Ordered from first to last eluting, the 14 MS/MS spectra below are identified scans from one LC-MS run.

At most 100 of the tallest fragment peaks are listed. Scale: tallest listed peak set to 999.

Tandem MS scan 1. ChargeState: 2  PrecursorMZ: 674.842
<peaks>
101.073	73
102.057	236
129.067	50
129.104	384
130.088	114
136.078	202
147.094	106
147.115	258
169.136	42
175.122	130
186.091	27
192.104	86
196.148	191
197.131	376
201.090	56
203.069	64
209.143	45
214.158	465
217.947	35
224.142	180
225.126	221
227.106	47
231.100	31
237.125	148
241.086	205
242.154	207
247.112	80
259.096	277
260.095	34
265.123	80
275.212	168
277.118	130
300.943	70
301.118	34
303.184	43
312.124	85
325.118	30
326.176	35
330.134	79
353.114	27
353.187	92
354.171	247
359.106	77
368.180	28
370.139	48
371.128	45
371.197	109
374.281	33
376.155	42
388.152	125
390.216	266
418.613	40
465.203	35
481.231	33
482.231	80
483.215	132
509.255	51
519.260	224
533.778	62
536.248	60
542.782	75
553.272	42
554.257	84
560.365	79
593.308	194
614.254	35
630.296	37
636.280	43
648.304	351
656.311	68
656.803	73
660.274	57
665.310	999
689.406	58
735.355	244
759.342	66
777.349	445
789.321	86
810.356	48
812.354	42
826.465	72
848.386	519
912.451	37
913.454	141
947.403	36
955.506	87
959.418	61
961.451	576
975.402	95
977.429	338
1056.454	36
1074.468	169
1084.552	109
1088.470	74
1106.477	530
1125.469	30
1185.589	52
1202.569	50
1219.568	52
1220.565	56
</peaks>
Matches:
* YTEEHEWVKK (confidence 0.99)
Elemental formula: C62H89N15O19
Intensity explained: 23%
Source protein: Glycine cleavage system H protein (gcvH, A0A1D2LX22)
Fragment matches: 129.104: y1-18, 147.115: y1, 102.057: immonium E, 136.078: immonium Y, 593.308: y9^2, 1074.468: b8, 275.212: y2, 237.125: a2, 130.088: y1-17, 1084.552: y8, 975.402: b7, 955.506: y7, 789.321: b6, 265.123: b2, 247.112: b2-18, 560.365: y4, 542.782: y8^2, 826.465: y6, 533.778: y8-18^2, 689.406: y5, 660.274: b5, 1185.589: y9, 1202.569: b9, 376.155: b3-18, 1056.454: b8-18, 947.403: a7, 374.281: y3

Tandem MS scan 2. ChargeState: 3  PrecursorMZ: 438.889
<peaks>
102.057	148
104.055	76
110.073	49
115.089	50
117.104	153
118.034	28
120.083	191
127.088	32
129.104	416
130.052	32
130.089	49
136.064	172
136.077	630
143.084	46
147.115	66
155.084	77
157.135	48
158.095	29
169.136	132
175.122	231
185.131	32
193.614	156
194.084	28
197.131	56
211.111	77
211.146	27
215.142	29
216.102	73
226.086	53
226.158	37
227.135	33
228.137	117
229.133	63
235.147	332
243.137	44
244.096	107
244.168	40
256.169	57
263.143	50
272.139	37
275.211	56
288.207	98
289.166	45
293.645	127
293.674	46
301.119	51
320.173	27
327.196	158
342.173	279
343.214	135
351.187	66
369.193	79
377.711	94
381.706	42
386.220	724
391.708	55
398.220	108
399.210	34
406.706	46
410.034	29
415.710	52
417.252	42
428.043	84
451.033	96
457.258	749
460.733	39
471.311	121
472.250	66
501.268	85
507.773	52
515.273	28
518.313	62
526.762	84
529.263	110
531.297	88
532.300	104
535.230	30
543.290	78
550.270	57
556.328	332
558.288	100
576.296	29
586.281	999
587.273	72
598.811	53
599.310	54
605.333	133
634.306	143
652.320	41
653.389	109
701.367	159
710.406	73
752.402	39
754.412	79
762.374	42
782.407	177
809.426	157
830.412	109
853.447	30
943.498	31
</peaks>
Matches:
* YVNEGFSGGEKK (confidence 0.99)
Elemental formula: C58H87N15O20
Intensity explained: 21%
Source protein: Fe-S cluster assembly ATPase SufC (sufC, A0A291KH10)
Fragment matches: 136.077: immonium Y, 129.104: y1-18, 235.147: a2, 120.083: immonium F, 809.426: y8, 102.057: immonium E, 605.333: y6, 526.762: y10^2, 147.115: y1, 275.211: y2, 263.143: b2, 130.089: y1-17, 460.733: y9-18^2, 752.402: y7, 576.296: y11^2

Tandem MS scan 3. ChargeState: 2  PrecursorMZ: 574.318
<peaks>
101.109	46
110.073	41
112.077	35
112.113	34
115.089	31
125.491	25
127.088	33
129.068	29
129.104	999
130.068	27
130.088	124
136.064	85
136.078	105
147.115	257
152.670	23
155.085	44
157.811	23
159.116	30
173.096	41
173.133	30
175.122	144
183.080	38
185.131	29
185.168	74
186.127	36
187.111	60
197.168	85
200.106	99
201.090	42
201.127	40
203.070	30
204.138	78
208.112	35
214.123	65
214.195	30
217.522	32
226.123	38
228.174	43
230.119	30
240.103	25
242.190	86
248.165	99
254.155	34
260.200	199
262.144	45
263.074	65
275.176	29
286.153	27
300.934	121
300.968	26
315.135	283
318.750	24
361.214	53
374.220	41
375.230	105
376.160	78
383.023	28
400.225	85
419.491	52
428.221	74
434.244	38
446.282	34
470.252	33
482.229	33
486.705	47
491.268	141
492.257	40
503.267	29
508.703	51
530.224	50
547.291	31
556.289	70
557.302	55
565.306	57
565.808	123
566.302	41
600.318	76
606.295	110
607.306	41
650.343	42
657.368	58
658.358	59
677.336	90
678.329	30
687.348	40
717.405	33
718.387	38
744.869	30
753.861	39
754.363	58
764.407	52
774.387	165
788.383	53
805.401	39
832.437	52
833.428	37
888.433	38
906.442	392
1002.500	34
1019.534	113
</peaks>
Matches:
* KITQADGWTK (confidence 0.99)
Elemental formula: C51H82N14O16
Intensity explained: 44%
Source protein: DNA-binding protein (BTBSAS_100025, A0A291BV87)
Fragment matches: 129.104: y1-18, 906.442: y8, 315.135: int. QAD, 147.115: y1, 491.268: y4, 130.088: y1-17, 565.808: parent-17^2, 1019.534: y9, 606.295: y5, 248.165: y2, 677.336: y6, 242.190: b2, 657.368: b6, 565.306: parent-18^2, 101.109: a1, 492.257: b9-18^2, 805.401: y7, 888.433: y8-18, 434.244: y3, 1002.500: y9-17, 214.195: a2

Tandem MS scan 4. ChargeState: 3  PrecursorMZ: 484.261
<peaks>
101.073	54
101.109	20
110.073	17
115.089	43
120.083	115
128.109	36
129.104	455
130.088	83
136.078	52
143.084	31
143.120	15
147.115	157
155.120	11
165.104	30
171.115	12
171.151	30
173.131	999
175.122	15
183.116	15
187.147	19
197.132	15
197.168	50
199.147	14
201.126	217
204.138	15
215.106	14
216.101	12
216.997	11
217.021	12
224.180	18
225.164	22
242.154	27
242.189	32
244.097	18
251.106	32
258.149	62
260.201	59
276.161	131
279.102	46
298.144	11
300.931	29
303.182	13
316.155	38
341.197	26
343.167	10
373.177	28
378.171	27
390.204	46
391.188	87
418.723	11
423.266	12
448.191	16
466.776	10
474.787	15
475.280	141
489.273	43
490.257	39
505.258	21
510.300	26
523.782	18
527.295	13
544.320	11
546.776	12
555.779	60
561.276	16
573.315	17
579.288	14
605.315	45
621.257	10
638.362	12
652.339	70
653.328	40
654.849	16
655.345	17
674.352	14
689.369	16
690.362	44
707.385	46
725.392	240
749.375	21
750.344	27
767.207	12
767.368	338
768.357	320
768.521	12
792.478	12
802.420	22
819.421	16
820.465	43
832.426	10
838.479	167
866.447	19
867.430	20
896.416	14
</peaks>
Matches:
* AAVVTIM(ox)GHVDHGK (confidence 0.90)
Elemental formula: C62H103N19O19S
Intensity explained: 22%
Source protein: Translation initiation factor IF-2 (infB, A0A1D2K5S3)
Fragment matches: 129.104: y1-18, 147.115: y1, 130.088: y1-17, 555.779: y10^2, 605.315: y11^2, 690.362: y13^2, 115.089: a2, 489.273: b10-18^2, 143.084: b2, 242.154: b3, 341.197: y3, 505.258: y9^2, 749.375: y7, 101.109: immonium K, 523.782: y10-64^2, 573.315: y11-64^2, 110.073: immonium H, 655.345: y12^2+i, 654.849: y12^2, 204.138: y2, 674.352: y6-18, 896.416: y8
Further peaks fit a co-eluting peptide: TVDYVNEK, charge 2, m/z 484.25; its peaks: 201.126: b2, 276.161: y2, 316.155: b3, 390.204: y3, 652.339: y5, 767.368: y6

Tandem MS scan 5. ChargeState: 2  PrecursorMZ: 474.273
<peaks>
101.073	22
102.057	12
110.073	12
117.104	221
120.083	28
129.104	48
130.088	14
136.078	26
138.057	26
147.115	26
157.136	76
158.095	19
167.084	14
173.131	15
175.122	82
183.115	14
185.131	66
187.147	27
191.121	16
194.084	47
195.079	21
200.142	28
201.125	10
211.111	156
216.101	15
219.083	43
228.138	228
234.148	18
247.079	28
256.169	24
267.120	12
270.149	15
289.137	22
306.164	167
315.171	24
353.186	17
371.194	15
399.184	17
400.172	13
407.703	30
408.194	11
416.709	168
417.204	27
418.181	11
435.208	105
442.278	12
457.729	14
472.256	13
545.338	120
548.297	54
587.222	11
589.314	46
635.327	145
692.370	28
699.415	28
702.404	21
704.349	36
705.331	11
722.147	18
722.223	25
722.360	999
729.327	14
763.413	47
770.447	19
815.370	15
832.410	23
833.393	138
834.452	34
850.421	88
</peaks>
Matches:
* LAAM(ox)PTISK (confidence 0.90)
Elemental formula: C41H74N10O13S
Intensity explained: 14%
Source protein: 33 kDa chaperonin (hslO, A0A1D2KFB8)
Fragment matches: 545.338: y5, 157.136: a2, 185.131: b2, 129.104: y1-18, 763.413: y7, 834.452: y8, 699.415: y7-64, 692.370: y6, 147.115: y1, 256.169: b3, 770.447: y8-64, 234.148: y2, 130.088: y1-17

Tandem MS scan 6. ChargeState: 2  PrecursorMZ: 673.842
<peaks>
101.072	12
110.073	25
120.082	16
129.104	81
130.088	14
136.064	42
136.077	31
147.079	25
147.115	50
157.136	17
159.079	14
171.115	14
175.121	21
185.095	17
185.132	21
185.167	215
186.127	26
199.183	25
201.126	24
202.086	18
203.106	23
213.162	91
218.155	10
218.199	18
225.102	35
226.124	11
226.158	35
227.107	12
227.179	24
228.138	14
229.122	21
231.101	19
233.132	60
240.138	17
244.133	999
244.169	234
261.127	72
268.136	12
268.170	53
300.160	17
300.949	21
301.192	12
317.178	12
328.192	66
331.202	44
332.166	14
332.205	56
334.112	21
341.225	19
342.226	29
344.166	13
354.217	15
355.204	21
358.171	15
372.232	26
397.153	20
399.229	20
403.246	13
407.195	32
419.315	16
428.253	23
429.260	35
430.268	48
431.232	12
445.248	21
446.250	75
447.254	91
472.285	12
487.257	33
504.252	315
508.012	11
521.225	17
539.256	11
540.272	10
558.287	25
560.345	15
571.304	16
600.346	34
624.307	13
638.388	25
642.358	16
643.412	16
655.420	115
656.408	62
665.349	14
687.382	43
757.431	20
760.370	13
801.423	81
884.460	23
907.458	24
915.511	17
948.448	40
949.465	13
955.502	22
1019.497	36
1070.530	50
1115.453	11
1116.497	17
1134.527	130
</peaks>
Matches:
* VLDAM(ox)NSLDQPK (confidence 0.99)
Elemental formula: C56H95N15O21S
Intensity explained: 31%
Fragment matches: 244.169: y2, 185.167: a2, 1134.527: y10, 213.162: b2, 801.423: y7, 129.104: y1-18, 328.192: b3, 1070.530: y10-64, 147.115: y1, 687.382: y6, 948.448: y8, 1019.497: y9, 226.158: y2-18, 600.346: y5, 487.257: y4, 372.232: y3, 884.460: y8-64, 955.502: y9-64, 334.112: int. DAM(ox), 355.204: y3-17, 399.229: b4, 300.160: int. LDA, 354.217: y3-18, 130.088: y1-17, 624.307: y11^2, 101.072: immonium Q

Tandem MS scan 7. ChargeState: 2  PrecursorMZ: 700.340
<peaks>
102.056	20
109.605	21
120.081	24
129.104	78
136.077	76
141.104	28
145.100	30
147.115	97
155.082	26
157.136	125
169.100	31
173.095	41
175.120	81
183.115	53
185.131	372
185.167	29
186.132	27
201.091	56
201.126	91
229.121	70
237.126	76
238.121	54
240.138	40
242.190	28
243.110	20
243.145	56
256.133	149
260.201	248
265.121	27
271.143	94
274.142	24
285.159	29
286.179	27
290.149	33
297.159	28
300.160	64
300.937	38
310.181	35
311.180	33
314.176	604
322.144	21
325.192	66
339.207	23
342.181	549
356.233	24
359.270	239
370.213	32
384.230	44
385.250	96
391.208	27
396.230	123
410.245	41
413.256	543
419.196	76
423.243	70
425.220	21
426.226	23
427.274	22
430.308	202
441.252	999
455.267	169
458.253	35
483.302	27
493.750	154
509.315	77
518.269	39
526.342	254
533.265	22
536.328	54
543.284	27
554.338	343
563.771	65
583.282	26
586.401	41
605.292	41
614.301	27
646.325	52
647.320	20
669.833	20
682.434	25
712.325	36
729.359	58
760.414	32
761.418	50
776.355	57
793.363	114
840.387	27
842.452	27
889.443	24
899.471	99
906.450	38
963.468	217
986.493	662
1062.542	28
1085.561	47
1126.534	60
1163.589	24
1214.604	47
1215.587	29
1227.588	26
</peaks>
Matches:
* ATTYGIM(ox)QVEDR (confidence 0.90)
Elemental formula: C58H94N16O22S
Intensity explained: 15%
Source protein: Large ribosomal subunit assembly factor BipA (typA, A0A1D2L7H3)
Fragment matches: 963.468: y8, 256.133: b3-18, 793.363: y6, 899.471: y8-64, 175.120: y1, 136.077: immonium Y, 419.196: y3, 563.771: y9^2, 1126.534: y9, 729.359: y6-64, 646.325: y5, 605.292: y10-18^2, 173.095: b2, 518.269: y4, 906.450: y7, 290.149: y2, 145.100: a2, 1062.542: y9-64, 614.301: y10^2, 842.452: y7-64, 155.082: b2-18, 1227.588: y10, 274.142: b3, 1163.589: y10-64, 102.056: immonium E
Further peaks fit a co-eluting peptide: IAEVPLNEEEQK, charge 2, m/z 699.87; its peaks: 147.115: y1, 185.131: b2, 314.176: b3, 533.265: y4, 776.355: y6, 889.443: y7, 986.493: y8, 1085.561: y9, 1214.604: y10

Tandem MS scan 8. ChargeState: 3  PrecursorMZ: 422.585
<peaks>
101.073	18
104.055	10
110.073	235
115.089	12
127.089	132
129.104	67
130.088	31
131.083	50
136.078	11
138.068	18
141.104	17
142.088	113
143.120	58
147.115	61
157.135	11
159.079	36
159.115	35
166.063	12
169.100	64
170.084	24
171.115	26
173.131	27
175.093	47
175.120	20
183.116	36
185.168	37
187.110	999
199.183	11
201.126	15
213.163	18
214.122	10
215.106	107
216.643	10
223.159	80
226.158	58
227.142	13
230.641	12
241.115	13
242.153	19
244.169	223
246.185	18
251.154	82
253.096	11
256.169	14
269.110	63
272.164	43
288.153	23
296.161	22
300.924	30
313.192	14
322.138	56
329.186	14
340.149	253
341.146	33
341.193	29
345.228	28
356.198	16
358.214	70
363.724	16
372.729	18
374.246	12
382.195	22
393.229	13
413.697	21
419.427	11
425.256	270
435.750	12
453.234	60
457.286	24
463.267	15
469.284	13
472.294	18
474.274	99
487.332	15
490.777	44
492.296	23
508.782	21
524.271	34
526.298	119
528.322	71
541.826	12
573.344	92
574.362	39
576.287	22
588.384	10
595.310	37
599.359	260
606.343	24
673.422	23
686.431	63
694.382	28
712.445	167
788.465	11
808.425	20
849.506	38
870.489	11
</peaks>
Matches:
* QVLHDVSLQVK (confidence 0.90)
Elemental formula: C56H96N16O17
Intensity explained: 15%
Source protein: Energizing coupling factor of ABC influx transporter (ATP-binding protein) (ecfA, A0A1D2KUQ9)
Fragment matches: 110.073: immonium H, 244.169: y4^2, 129.104: y1-18, 147.115: y1, 574.362: y5, 130.088: y1-17, 673.422: y6, 288.153: b5-18^2, 576.287: b5-17, 246.185: y2, 101.073: a1, 487.332: y4, 463.267: y8^2, 230.641: b4-18^2, 374.246: y3, 788.465: y7
Further peaks fit a co-eluting peptide: DVAMHIAAVNPK, charge 3, m/z 422.57; its peaks: 215.106: b2, 358.214: y3, 457.286: y4, 528.322: y5, 599.359: y6, 712.445: y7, 849.506: y8

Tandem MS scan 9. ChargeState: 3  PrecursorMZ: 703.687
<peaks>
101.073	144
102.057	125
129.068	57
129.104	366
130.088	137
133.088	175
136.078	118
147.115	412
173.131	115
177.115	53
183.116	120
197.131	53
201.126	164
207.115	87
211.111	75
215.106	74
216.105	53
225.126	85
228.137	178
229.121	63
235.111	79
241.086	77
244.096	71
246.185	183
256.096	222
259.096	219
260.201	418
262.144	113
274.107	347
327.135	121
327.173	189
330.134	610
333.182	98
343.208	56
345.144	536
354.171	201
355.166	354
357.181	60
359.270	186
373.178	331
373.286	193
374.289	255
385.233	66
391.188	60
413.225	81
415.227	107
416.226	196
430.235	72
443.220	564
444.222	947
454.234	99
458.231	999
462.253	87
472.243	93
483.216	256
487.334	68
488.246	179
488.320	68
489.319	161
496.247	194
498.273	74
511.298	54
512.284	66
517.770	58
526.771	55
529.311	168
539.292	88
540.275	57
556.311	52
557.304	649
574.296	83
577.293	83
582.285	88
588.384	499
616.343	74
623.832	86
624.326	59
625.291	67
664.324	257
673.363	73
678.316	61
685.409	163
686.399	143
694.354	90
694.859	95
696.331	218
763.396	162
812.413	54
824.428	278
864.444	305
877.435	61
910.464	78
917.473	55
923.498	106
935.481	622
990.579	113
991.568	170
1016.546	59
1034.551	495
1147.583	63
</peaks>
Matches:
* LNEEDYVVGM(ox)EVVKPEDK (confidence 0.90)
Elemental formula: C91H145N21O34S
Intensity explained: 14%
Source protein: DNA gyrase subunit A (gyrA, A0A2X0Q2P5)
Fragment matches: 147.115: y1, 129.104: y1-18, 373.178: y3-18, 488.246: y4, 228.137: b2, 130.088: y1-17, 102.057: immonium E, 136.078: immonium Y, 262.144: y2, 623.832: y11^2, 574.296: y10^2, 211.111: b2-17, 616.343: y5, 673.363: y12^2, 1147.583: y10, 391.188: y3, 357.181: b3, 812.413: y14^2

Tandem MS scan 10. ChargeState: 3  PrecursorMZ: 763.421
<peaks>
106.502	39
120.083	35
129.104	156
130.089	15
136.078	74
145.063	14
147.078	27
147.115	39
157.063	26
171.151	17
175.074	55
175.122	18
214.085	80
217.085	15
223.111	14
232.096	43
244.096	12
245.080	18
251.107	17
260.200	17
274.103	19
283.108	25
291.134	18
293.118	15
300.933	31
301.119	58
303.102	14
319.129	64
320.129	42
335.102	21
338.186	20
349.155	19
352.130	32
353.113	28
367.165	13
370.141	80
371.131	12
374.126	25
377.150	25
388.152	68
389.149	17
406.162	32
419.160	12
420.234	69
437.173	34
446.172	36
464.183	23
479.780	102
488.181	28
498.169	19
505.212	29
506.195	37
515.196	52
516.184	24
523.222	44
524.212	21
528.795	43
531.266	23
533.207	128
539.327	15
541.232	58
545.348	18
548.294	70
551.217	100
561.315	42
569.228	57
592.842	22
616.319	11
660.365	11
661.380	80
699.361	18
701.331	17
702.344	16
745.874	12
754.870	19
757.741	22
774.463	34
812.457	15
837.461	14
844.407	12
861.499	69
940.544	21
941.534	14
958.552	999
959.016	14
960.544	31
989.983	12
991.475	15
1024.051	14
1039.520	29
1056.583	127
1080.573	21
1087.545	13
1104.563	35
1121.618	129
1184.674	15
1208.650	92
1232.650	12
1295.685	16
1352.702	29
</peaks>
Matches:
* KNEMINNFIKPGLEDLAVSR (confidence 0.90)
Elemental formula: C100H166N28O31S
Intensity explained: 10%
Fragment matches: 1056.583: y10, 528.795: y10^2, 120.083: immonium F, 1104.563: b9, 757.741: parent-17^3, 592.842: y11^2, 1080.573: y19^2, 175.122: y1, 545.348: y5, 991.475: b8, 1184.674: y11, 959.016: y17^2, 1087.545: b9-17, 844.407: b7, 1232.650: b10, 616.319: b5
Further peaks fit a co-eluting peptide: SSGSSYPSLLQC(cam)LK, charge 2, m/z 763.89; its peaks: 147.115: y1, 175.074: b2, 232.096: b3, 260.200: y2, 319.129: b4, 406.162: b5, 420.234: y3, 548.294: y4, 569.228: b6, 661.380: y5, 774.463: y6, 861.499: y7, 958.552: y8, 1121.618: y9, 1208.650: y10, 1295.685: y11, 1352.702: y12

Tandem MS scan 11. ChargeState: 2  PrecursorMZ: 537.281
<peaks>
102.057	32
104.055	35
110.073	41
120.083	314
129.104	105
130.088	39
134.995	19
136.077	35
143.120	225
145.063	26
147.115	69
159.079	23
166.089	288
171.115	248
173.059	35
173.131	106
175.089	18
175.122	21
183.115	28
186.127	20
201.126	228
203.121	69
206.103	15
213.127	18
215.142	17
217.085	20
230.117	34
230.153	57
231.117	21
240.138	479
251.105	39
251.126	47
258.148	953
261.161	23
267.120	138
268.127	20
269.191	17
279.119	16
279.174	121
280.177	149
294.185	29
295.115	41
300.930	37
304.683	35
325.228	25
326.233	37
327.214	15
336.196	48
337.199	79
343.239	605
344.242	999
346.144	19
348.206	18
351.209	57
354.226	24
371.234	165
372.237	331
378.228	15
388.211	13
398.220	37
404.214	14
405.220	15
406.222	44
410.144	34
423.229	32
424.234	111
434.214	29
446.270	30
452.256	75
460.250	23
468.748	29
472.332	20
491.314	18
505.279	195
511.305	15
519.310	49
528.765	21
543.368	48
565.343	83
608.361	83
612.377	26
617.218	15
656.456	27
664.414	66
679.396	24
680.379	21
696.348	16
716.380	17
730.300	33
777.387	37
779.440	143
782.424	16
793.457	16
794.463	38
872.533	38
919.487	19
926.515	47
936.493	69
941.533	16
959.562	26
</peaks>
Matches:
* M(ox)FDVLTGFK (confidence 0.90)
Elemental formula: C50H76N10O14S
Intensity explained: 18%
Fragment matches: 120.083: immonium F, 505.279: parent-64^2, 779.440: y7, 267.120: a2, 129.104: y1-18, 565.343: y5, 452.256: y4, 147.115: y1, 664.414: y6, 351.209: y3, 926.515: y8, 295.115: b2, 130.088: y1-17, 104.055: immonium M, 410.144: b3, 294.185: y2, 528.765: parent-17^2, 231.117: b2-64, 346.144: b3-64

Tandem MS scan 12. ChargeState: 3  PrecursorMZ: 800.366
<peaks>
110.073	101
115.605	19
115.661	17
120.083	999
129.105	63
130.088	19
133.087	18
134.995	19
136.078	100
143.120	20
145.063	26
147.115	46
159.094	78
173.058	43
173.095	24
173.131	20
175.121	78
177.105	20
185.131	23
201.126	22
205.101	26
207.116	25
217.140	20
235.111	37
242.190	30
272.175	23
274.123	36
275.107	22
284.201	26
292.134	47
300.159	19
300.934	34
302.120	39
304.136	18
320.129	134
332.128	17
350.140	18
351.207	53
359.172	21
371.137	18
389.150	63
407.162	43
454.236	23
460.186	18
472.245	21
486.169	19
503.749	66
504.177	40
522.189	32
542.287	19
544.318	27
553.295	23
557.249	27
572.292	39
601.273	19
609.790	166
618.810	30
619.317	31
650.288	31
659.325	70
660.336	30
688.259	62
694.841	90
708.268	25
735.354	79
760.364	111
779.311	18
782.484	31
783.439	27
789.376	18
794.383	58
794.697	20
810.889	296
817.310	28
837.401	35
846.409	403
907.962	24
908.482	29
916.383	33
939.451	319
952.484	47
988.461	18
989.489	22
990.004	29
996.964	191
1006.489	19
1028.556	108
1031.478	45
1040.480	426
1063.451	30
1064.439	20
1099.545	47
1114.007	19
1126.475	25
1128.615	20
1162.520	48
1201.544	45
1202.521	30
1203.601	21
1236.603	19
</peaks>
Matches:
* DGFSDWATMAVPDRDSYYFR (confidence 0.99)
Elemental formula: C108H147N27O34S
Intensity explained: 71%
Fragment matches: 120.083: immonium F, 1040.480: y17^2, 846.409: y14^2, 939.451: y15^2, 810.889: y13^2, 996.964: y16^2, 609.790: y9^2, 320.129: b3, 760.364: y12^2, 136.078: immonium Y, 694.841: y11^2, 735.354: y5, 159.094: immonium W, 175.121: y1, 659.325: y10^2, 503.749: y7^2, 389.150: b4-18, 292.134: a3, 1201.544: y9-17, 1031.478: y17-18^2, 407.162: b4, 173.058: b2, 504.177: b5-18, 302.120: b3-18, 235.111: int. FS, 837.401: y14-18^2, 522.189: b5, 205.101: int. GF, 145.063: a2, 207.116: int. FS-28, 708.268: b6, 173.095: int. AT, 359.172: y5-18^2, 177.105: int. GF-28, 601.273: y9-17^2, 1114.007: y18^2, 1006.489: y7, 460.186: int. SDWA, 350.140: int. FSD, 304.136: int. ATM, 779.311: b7, 332.128: int. FSD-18

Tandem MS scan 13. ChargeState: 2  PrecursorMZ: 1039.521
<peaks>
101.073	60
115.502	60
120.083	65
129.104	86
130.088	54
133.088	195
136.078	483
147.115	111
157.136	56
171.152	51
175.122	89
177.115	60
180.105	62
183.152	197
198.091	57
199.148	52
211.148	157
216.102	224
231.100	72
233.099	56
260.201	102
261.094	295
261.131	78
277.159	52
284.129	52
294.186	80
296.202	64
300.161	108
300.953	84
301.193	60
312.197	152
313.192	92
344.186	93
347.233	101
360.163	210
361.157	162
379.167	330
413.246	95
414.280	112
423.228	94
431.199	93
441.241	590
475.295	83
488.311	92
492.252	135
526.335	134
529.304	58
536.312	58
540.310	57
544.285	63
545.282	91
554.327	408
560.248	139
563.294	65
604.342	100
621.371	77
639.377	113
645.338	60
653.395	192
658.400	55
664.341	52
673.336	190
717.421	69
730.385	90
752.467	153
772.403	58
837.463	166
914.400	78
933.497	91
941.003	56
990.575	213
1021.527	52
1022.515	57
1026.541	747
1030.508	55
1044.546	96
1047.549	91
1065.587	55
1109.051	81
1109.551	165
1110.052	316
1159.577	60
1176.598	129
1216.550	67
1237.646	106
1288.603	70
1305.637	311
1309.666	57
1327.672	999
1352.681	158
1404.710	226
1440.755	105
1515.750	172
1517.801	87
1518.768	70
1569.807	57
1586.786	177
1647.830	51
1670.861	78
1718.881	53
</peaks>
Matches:
* NTYLAYDGDDISYVDILK (confidence 0.99)
Elemental formula: C94H140N20O33
Intensity explained: 20%
Fragment matches: 136.078: immonium Y, 379.167: b3, 216.102: b2, 1586.786: y14, 1515.750: y13, 361.157: b3-18, 1352.681: y12, 492.252: b4, 147.115: y1, 1237.646: y11, 260.201: y2, 488.311: y4, 545.282: b5-18, 129.104: y1-18, 563.294: b5, 198.091: b2-18, 1030.508: parent-18^2, 1065.587: y9, 130.088: y1-17
Further peaks fit a co-eluting peptide: MEVAELVEENSELEQSLK, charge 2, m/z 1039.02; its peaks: 261.094: b2, 347.233: y3, 360.163: b3, 431.199: b4, 475.295: y4, 560.248: b5, 604.342: y5, 673.336: b6, 717.421: y6, 772.403: b7, 933.497: y8, 1047.549: y9, 1176.598: y10, 1305.637: y11, 1404.710: y12, 1517.801: y13

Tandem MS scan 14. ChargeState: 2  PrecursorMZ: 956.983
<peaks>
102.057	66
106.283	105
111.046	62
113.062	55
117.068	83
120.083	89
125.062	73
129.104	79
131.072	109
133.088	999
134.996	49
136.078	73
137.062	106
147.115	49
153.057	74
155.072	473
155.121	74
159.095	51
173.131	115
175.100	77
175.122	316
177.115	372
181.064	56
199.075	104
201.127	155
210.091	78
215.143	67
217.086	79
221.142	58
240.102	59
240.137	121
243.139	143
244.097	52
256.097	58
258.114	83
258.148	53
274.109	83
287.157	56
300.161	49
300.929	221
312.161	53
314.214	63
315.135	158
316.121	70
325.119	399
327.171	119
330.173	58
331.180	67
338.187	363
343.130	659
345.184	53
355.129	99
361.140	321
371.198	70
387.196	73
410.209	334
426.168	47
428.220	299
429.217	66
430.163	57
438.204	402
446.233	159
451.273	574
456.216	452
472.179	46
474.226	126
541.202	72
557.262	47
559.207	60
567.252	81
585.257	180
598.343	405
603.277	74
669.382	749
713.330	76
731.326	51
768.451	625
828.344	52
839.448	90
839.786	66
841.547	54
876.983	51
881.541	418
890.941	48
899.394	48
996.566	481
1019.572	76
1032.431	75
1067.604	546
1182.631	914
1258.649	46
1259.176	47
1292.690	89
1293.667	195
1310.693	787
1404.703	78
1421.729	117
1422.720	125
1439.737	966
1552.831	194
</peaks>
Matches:
* ESGSIEQDADIVAFLYR (confidence 0.99)
Elemental formula: C84H129N21O30
Intensity explained: 65%
Fragment matches: 1439.737: y12, 1182.631: y10, 1310.693: y11, 669.382: y5, 343.130: b4-18, 768.451: y6, 451.273: y3, 1067.604: y9, 996.566: y8, 456.216: b5-18, 881.541: y7, 598.343: y4, 338.187: y2, 361.140: b4, 175.122: y1, 1293.667: y11-17, 1552.831: y13, 585.257: b6-18, 446.233: a5, 315.135: int. QDA, 201.127: int. SI, 243.139: int. IE, 474.226: b5, 1422.720: y12-17, 240.137: int. GSI-18, 1421.729: y12-18, 173.131: int. SI-28, 199.075: b2-18, 120.083: immonium F, 1292.690: y11-18, 258.114: int. EQ, 274.109: b3, 217.086: b2, 1032.431: b10, 136.078: immonium Y, 387.196: int. GSIE, 371.198: int. IEQ, 215.143: int. IE-28, 102.057: a1, 240.102: int. EQ-18, 330.173: int. SIE, 256.097: b3-18, 430.163: int. QDAD, 258.148: int. GSI, 345.184: int. SGSI, 312.161: int. SIE-18, 244.097: int. QD, 828.344: b8-18, 731.326: b7, 300.161: int. ADI, 899.394: b9-18

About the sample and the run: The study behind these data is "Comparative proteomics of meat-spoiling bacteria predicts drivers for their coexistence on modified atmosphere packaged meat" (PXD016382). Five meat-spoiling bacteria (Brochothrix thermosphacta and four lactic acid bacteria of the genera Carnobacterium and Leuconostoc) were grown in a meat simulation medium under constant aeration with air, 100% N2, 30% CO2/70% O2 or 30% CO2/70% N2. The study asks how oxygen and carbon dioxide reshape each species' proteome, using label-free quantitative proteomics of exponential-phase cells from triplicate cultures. The proteins had been digested by trypsin. The instrument in this experiment was Q Exactive HF-X; ions were fragmented by HCD.